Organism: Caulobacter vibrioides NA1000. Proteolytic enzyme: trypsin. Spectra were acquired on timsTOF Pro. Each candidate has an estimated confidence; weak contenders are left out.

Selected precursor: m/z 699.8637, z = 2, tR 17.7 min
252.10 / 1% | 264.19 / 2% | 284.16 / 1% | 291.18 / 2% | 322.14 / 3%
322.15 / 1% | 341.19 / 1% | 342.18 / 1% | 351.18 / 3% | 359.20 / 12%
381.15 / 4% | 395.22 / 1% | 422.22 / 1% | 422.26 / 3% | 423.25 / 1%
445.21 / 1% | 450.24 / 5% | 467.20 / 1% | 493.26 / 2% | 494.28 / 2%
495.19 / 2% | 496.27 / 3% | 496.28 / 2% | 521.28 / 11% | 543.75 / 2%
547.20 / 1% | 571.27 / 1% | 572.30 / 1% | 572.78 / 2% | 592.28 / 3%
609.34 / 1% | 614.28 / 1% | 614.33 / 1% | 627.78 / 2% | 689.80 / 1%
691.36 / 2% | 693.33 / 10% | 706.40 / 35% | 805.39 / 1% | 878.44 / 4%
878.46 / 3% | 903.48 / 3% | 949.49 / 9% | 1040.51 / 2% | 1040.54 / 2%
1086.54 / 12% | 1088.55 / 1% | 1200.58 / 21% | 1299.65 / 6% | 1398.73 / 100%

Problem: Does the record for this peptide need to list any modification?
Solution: Nope.

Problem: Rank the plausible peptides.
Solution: VVGGHAGDPLHPSR (prob. 0.99)

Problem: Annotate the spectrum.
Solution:
HPS internal	322.15
y3-H2O	341.19
y3-NH3	342.18
VGGH internal	351.18
y3	359.20
HAGD internal	381.15
b5	450.24
y4	496.27
b6	521.28
y11 2+	572.30
y12-NH3 2+	592.28
y5	609.34
precursor-NH3 2+	691.36
b8	693.33
y6	706.40
y8	878.44
b10	903.48
y9	949.49
b11	1040.54
y10	1086.54
y12	1200.58
y13	1299.65
precursor	1398.73